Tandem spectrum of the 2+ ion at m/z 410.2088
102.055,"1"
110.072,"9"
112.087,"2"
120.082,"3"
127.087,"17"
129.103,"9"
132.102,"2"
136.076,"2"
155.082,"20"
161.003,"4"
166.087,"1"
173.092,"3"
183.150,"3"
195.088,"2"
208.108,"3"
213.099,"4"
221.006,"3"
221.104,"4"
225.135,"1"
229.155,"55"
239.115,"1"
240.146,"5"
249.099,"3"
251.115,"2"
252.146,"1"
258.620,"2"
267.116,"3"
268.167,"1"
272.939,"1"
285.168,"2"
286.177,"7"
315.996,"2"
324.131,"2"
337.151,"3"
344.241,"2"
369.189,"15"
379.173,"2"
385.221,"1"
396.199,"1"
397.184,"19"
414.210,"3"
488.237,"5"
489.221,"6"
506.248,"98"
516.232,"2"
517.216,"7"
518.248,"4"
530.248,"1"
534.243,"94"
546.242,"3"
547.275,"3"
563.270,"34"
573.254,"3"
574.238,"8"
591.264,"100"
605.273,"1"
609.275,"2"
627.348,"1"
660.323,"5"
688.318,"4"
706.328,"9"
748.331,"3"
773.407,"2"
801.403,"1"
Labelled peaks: 132.102: y1, 229.155: y2, 286.177: y3, 397.184: b3, 534.243: b4, 591.264: b5, 688.318: b6, 268.167: y3-H2O, 251.115: b2-NH3, 379.173: b3-H2O, 516.232: b4-H2O, 517.216: b4-NH3, 258.620: b4-H2O 2+, 573.254: b5-H2O, 574.238: b5-NH3, 240.146: a2, 369.189: a3, 506.248: a4, 563.270: a5, 660.323: a6, 127.087: GP-CO internal, 155.082: GP internal, 195.088: HG internal, 324.131: EHG internal, 102.055: immonium E, 110.072: immonium H, 112.087: immonium R-NH3
Possible identities:
#1 (pyro)-QREHGPL [98%]
Mods: cyclisation to pyroglutamate on the N-terminus; Chemical formula: C35H54N12O11; Matched intensity: 82%; Bond coverage: 4 of 6; Protein match: Large ribosomal subunit protein uL16 (rpl-10L, Q09533); Location: 200-206; Organism: Caenorhabditis elegans; Measured neutral mass: 818.403 Da

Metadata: Derived from Caenorhabditis elegans. Recorded for this sample: strain: syp-4::ha(ie29); gfp::cosa-1(meIs8); genotype: HA-tagged SYP-4, GFP-tagged COSA-1; material: meiotic nuclei from germline; time: young adult (48 hours after L1); medium: peptone-enriched nematode growth medium with E. coli OP50; treatment: bait: anti-HA antibody (SYP-4::HA); extract: anti-HA immunoprecipitation, in-gel digestion. The proteins had been digested by chymotrypsin.